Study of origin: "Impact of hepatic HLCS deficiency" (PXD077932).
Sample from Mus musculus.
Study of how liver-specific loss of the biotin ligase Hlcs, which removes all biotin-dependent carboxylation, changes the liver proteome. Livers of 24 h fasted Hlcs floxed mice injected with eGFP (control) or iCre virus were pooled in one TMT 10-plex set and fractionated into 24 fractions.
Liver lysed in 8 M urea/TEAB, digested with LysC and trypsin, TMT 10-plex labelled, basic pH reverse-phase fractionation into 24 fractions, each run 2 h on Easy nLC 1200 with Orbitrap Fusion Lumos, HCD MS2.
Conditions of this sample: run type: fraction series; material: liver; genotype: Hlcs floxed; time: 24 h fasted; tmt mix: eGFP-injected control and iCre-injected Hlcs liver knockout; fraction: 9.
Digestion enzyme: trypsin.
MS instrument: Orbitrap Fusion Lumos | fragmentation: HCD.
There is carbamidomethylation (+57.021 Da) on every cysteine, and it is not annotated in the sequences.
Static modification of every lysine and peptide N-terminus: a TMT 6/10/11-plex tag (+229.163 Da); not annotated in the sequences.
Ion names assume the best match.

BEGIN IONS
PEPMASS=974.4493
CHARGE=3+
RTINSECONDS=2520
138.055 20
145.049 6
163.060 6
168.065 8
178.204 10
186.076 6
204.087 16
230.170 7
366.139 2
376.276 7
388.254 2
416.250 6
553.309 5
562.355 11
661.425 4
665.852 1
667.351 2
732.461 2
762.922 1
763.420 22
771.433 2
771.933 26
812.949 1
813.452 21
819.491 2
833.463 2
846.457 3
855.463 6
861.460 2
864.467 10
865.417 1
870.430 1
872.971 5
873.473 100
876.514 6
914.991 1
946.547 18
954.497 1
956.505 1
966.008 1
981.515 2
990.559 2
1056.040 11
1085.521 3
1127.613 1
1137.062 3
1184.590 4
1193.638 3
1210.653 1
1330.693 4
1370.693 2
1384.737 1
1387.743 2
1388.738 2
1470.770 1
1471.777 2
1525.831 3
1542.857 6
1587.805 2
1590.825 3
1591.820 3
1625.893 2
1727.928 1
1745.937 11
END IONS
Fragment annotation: {"376.276": "y(1)+ +K", "562.355": "y(2)+ +W", "661.425": "y(3)+ +V", "732.461": "y(4)+ +A", "819.491": "y(5)+ +S", "876.514": "y(6)+ +G", "990.559": "y(7)+ +N", "1127.613": "y(8)+ +H", "416.250": "b(1)+ +W", "553.309": "b(2)+ +H", "667.351": "b(3)+ +N", "981.515": "b(7)+", "865.417": "b(6)-NH3+", "388.254": "a(1)+", "138.055": "HexNAc fragment", "168.065": "HexNAc-2H2O", "186.076": "HexNAc-H2O", "204.087": "HexNAc", "366.139": "HexHexNAc", "771.933": "Y0++", "873.473": "Y1++", "1056.040": "Y3++", "1137.062": "Y4++", "1542.857": "Y0+", "1745.937": "Y1+", "230.170": "tag ion"}
Likeliest peptide: WHN(+1378.48)GSAVWK
Certainty: 0.90
Modified residues: an N-glycan of composition HexNAc2Hex6 on N3; Share of listed intensity explained: 63%; Backbone bonds with an ion: 8 of 8